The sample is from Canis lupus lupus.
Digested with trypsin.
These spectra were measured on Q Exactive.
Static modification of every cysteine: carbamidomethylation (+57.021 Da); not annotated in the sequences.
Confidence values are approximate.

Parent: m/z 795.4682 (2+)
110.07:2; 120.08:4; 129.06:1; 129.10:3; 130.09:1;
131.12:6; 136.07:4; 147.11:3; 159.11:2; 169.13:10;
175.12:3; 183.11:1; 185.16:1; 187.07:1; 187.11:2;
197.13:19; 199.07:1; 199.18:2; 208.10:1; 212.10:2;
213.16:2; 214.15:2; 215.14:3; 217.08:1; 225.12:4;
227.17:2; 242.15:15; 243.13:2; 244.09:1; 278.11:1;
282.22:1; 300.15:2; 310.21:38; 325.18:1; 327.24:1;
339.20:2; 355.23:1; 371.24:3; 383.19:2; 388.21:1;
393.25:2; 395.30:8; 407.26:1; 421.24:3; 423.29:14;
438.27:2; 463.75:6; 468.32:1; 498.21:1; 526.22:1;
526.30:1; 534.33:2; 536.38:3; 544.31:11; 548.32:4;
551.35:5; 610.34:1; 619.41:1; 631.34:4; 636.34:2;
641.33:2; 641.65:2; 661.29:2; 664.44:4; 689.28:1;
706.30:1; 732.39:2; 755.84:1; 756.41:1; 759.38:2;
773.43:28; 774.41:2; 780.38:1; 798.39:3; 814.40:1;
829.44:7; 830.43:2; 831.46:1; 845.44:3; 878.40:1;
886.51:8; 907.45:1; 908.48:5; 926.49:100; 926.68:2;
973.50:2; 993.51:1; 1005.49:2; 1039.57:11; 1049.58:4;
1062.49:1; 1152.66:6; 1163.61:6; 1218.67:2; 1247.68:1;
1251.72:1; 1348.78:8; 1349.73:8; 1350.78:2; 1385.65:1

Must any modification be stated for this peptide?
No, none.

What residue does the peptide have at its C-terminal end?
It is lysine (K).

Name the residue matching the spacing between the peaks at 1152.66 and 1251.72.
For a gap of 99.06, the match is valine (V), with residue mass 99.07.

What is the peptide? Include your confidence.
1) LQPVLLPPTSPGVGSK | 0.99

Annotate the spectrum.
129.10  y(1)-H2O
130.09  y(1)-NH3
147.11  y(1)
169.13  int(PV-CO)
185.16  int(VL-CO)
197.13  int(PV)
199.18  int(LL-CO)
213.16  int(VL)
214.15  a(2)
225.12  b(2)-NH3
227.17  int(LL)
242.15  b(2)
310.21  int(PVL)
325.18  int(QPV)
339.20  b(3)
383.19  int(PPTS)
421.24  b(4)-NH3
423.29  int(PVLL)
438.27  b(4)
463.75  y(10)++
526.30  y(6)-H2O
534.33  b(5)-NH3
544.31  y(6)
551.35  b(5)
631.34  y(7)
664.44  b(6)
732.39  y(8)
829.44  y(9)
908.48  y(10)-H2O
926.49  y(10)
1039.57  y(11)
1152.66  y(12)
1251.72  y(13)
1348.78  y(14)

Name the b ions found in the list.
b2, b3, b4, b5 and b6.